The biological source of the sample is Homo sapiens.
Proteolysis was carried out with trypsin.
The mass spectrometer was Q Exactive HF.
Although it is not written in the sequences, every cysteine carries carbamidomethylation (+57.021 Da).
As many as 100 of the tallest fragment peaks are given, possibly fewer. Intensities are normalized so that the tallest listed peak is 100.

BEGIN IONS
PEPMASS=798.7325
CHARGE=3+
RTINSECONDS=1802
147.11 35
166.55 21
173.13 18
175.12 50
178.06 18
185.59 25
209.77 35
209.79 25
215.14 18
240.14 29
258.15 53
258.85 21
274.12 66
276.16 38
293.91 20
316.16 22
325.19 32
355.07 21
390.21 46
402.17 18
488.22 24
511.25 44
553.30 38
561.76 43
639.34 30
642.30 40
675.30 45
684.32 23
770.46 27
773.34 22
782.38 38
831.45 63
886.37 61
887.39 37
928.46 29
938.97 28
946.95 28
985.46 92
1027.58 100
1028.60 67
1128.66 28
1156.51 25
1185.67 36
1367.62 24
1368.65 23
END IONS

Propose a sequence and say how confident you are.
LCQHFEAVHSGTPVTNNLLEK (0.99)

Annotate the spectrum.
y1+ (147.11) | y2-H2O+ (258.15) | b2+ (274.12) | y2+ (276.16) | b3+ (402.17) | b9++ (561.76) | b12-H2O++ (675.30) | b12++ (684.32) | b14++ (782.38) | y7+ (831.45) | b7+ (886.37) | b17++ (946.95) | b8+ (985.46) | y9+ (1027.58) | b12+ (1367.62)

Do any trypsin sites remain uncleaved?
No missed cleavages.

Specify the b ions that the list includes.
b2, b3, b7, b8, b9, b12, b14 and b17.

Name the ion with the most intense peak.
The ion y9+ accounts for m/z 1027.58: the last 9 residues (PVTNNLLEK), charge 1+.

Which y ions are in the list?
y1, y2, y7 and y9.